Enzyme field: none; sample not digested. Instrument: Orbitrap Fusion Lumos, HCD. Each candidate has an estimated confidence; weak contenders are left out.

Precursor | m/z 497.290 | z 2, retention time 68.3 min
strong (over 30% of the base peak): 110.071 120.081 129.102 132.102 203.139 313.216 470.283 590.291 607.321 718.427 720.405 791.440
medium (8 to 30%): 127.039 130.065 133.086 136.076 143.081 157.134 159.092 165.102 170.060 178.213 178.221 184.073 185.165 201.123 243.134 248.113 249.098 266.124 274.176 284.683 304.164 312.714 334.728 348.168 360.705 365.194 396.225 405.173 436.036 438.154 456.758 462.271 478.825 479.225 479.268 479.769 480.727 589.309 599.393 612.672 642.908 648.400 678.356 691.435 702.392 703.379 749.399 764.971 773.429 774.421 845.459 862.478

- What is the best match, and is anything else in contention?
  QHVLEIAAL (0.99)

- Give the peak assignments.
  132.102 y1 | 203.139 y2 | 274.176 y3 | 266.124 b2 | 365.194 b3 | 607.321 b5 | 304.164 b5^2 | 720.405 b6 | 360.705 b6^2 | 791.440 b7 | 396.225 b7^2 | 862.478 b8 | 248.113 b2-H2O | 249.098 b2-NH3 | 348.168 b3-NH3 | 589.309 b5-H2O | 590.291 b5-NH3 | 702.392 b6-H2O | 703.379 b6-NH3 | 773.429 b7-H2O | 774.421 b7-NH3 | 845.459 b8-NH3 | 143.081 int(AA) | 243.134 int(LE) | 110.071 immonium H

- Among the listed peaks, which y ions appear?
  y1, y2 and y3.

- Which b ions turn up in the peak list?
  b2, b3, b5, b6, b7 and b8.